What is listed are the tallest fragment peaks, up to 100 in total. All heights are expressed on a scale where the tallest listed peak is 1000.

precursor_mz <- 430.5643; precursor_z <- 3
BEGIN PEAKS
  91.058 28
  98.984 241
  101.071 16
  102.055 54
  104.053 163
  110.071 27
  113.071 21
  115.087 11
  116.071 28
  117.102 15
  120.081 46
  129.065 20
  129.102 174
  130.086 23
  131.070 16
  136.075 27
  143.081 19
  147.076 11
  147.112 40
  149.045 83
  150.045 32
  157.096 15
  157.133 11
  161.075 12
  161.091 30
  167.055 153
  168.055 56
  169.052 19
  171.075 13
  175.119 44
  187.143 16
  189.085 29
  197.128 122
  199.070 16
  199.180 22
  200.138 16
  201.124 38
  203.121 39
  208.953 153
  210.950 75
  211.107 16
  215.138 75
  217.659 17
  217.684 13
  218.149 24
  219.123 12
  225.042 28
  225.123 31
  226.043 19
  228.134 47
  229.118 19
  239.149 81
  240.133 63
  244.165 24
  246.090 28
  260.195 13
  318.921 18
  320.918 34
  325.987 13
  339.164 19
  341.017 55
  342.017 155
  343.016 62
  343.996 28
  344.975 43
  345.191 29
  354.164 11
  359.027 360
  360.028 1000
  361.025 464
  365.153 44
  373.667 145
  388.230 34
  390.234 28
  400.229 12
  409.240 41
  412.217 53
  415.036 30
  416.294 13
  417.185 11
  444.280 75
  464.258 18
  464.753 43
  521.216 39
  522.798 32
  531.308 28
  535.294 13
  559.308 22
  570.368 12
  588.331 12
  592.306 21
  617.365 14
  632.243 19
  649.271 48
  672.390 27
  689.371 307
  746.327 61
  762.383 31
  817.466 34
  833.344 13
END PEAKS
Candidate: GGMVQKPGFGVGR (90%)
Formula: C56H92N18O15S
Mass error: +0.0 ppm
Observed mass: 1288.671 Da
Order not shown by the fragments: V4-Q5, P7-G8, G10-G12
Fragment annotation: 175.12 (y1), 388.23 (y4), 535.29 (y5), 689.37 (y7), 345.19 (y7++), 817.47 (y8), 409.24 (y8++), 522.80 (y10++), 588.33 (y11++), 246.09 (b3), 464.75 (y9-NH3++), 101.07 (imm Q), 104.05 (imm M), 120.08 (imm F)

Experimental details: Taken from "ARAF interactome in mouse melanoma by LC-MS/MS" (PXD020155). The origin of the sample is Mus musculus. Conditions of this sample: strain: NRAS-mutated mouse melanoma cells; material: cultured melanoma cells; medium: HAM F-12 with 10% fetal bovine serum; extract: anti-ARAF immunoprecipitation, on-bead tryptic digest. For digestion, trypsin was used. Which instrument and fragmentation? Q Exactive HF-X and HCD.